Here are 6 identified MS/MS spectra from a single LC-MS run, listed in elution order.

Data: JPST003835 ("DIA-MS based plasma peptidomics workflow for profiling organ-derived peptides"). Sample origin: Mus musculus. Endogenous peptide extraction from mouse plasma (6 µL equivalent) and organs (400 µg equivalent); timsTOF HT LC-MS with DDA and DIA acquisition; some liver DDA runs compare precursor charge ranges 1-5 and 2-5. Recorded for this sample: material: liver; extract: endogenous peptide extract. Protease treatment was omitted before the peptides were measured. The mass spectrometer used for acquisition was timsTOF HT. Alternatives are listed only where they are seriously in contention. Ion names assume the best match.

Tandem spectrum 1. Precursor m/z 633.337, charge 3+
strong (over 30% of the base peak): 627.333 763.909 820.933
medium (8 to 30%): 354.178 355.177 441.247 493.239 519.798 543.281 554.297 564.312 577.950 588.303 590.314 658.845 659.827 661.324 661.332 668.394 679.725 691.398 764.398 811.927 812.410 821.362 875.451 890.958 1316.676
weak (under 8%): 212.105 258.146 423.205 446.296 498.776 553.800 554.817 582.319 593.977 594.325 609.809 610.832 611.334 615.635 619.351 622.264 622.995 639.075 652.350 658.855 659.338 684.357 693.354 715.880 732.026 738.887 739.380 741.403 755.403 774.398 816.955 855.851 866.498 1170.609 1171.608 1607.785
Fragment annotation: [(661.324, "y5"), (774.398, "y6"), (875.451, "y7"), (1316.676, "y11"), (658.845, "y11++"), (763.909, "y13++"), (820.933, "y14++"), (258.146, "b2"), (582.319, "b5"), (619.351, "b11++"), (812.410, "b14++"), (755.403, "y13-NH3++"), (811.927, "y14-H2O++"), (354.178, "b3-H2O"), (564.312, "b5-H2O"), (553.800, "b10-H2O++"), (554.297, "b10-NH3++"), (610.832, "b11-NH3++"), (738.887, "b13-H2O++"), (739.380, "b13-NH3++"), (627.333, "prec-H2O+++"), (212.105, "internal-NP"), (543.281, "internal-PSKET"), (611.334, "b11-NH3++ M+1")]
Peptide: EKNPLPSKETIEQEKQ
Probability: 90%

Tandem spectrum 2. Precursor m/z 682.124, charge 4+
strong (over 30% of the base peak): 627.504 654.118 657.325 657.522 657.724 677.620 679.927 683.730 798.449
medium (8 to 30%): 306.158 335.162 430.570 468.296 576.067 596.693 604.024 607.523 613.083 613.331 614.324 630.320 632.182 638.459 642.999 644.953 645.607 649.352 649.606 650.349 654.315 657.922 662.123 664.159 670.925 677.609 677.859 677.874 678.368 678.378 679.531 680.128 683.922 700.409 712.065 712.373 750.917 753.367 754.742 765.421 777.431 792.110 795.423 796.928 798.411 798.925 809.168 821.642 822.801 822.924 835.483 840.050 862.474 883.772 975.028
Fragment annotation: [(712.373, "y6"), (613.331, "y11++"), (677.859, "y12++"), (862.474, "y15++"), (975.028, "y17++"), (650.349, "y17+++"), (777.431, "b6"), (750.917, "b12++"), (677.874, "b11-NH3++"), (798.449, "b13-H2O++"), (306.158, "a2"), (677.620, "prec-H2O++++"), (678.378, "b11-NH3++ M+1")]
Peptide: FWTKTLPQKIQELKGSQDKHAEL
Probability: 90%

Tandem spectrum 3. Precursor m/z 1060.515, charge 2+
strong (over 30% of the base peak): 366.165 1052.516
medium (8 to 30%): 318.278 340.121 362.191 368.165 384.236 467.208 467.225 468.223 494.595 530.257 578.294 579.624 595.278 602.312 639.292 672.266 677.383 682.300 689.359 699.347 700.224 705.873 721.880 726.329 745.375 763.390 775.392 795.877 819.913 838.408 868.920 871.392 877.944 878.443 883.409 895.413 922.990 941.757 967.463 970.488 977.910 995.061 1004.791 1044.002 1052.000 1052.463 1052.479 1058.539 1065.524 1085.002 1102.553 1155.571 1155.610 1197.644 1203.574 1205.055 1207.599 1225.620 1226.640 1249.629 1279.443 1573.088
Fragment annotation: [(366.165, "y3"), (467.208, "y4"), (595.278, "y5"), (682.300, "y6"), (838.408, "y8"), (895.413, "y9"), (1065.524, "y11"), (1249.629, "y13"), (384.236, "b3"), (699.347, "b6"), (871.392, "b8"), (1225.620, "b12"), (763.390, "b16++"), (877.944, "b18++"), (1207.599, "b12-H2O"), (868.920, "b18-H2O++"), (1052.000, "prec-NH3++"), (878.443, "b18++ M+1")]
Peptide: RQVADEGDALVAGGVSQTPSY
Probability: 99%

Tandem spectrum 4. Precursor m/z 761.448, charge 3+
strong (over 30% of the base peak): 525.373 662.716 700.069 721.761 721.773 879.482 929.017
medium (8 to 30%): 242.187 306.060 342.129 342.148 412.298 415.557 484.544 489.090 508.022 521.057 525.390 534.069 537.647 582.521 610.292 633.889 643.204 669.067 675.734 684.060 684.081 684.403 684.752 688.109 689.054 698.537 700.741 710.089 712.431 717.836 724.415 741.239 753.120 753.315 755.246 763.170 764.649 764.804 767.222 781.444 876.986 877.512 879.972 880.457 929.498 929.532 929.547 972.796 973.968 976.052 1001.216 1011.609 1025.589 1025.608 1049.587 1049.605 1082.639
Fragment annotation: [(879.482, "y16++"), (929.017, "y17++"), (1049.605, "y19++"), (700.069, "y19+++"), (525.373, "b5"), (633.889, "b11++"), (684.403, "b12++"), (976.052, "b18++"), (1025.589, "b19++")]
Peptide: IALKVSQLQERTGRTAPTVIT
Probability: 90%

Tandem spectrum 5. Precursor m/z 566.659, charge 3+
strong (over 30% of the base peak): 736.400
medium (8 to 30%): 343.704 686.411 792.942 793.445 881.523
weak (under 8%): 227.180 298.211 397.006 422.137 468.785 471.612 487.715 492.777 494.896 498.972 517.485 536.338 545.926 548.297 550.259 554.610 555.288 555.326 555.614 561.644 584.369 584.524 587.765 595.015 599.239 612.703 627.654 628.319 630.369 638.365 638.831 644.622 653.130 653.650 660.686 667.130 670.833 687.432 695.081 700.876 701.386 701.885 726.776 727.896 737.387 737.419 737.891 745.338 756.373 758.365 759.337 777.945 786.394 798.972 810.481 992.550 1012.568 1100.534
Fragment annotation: [(686.411, "y6"), (343.704, "y6++"), (700.876, "y13++"), (736.400, "y14++"), (792.942, "y15++"), (227.180, "b2"), (298.211, "b3"), (810.481, "b8"), (881.523, "b9"), (1012.568, "b10"), (727.896, "y14-NH3++"), (793.445, "b8-NH3")]
Peptide: LLAGLRGEAMPSELKL
Probability: 90%

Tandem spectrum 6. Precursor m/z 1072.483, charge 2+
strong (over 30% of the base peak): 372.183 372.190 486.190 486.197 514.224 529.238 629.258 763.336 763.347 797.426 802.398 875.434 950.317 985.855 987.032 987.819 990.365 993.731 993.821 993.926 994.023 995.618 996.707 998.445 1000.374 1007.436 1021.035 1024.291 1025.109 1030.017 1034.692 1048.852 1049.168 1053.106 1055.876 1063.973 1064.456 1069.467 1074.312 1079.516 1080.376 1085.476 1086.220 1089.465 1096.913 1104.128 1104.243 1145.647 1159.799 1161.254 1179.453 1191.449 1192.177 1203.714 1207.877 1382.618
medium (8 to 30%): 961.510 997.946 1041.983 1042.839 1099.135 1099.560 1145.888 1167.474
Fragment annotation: [(486.197, "y4"), (875.434, "y7"), (1079.516, "y9"), (514.224, "b5"), (629.258, "b6"), (1382.618, "b13"), (997.946, "b18-NH3++"), (1063.973, "prec-NH3++"), (998.445, "b18-NH3++ M+1")]
Peptide: ADNVNDSTFTGFLLYHDTN
Probability: 90%